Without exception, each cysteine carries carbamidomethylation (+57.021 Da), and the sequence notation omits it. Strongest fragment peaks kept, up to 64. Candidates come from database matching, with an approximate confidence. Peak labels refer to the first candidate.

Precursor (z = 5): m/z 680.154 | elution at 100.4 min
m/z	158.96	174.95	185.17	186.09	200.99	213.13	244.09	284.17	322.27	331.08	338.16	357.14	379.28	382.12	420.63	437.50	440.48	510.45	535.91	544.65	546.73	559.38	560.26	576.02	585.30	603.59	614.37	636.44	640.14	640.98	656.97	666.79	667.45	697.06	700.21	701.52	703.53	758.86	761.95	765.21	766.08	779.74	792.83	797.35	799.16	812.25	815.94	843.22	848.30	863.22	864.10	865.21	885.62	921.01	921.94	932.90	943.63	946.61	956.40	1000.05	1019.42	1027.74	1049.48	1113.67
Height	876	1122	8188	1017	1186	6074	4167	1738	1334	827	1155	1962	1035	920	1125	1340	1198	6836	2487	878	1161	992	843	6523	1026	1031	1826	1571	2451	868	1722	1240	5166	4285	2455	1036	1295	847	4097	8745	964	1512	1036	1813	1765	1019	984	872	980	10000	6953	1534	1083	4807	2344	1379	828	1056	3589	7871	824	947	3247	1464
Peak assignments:
174.95 → y(1)
185.17 → a(2)
213.13 → b(2)
284.17 → b(3)
322.27 → y(5)²⁺
331.08 → y(2)
535.91 → b(10)²⁺
585.30 → b(6)-H2O
640.14 → y(10)²⁺
666.79 → y(17)³⁺
765.21 → y(12)²⁺
779.74 → b(15)²⁺
863.22 → y(14)²⁺
885.62 → y(7) or b(17)²⁺
956.40 → y(16)²⁺
1049.48 → y(18)²⁺
1113.67 → y(19)²⁺
Call: VLAATFNHDTTEVSADPVHLMYVLEQAIRR, confident, 99%
Mods: none | Chemical formula: C150H238N42O46S | Explained intensity: 37% | Bond coverage: 14 of 29 | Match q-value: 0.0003 | Neutral mass: 3395.734 Da

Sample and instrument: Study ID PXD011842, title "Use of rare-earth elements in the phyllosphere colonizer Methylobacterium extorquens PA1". The origin of the sample is Methylorubrum extorquens PA1. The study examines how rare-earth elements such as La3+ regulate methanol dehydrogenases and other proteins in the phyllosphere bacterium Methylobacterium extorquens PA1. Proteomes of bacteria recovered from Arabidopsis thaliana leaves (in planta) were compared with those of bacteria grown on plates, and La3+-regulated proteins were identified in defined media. Conditions of this sample: strain: PA1; material: bacterial cells. Enzyme: trypsin. The peptide ions were fragmented by HCD; the mass spectrometer was Orbitrap Fusion. MS2 resolution: low (0.5 m/z tolerance).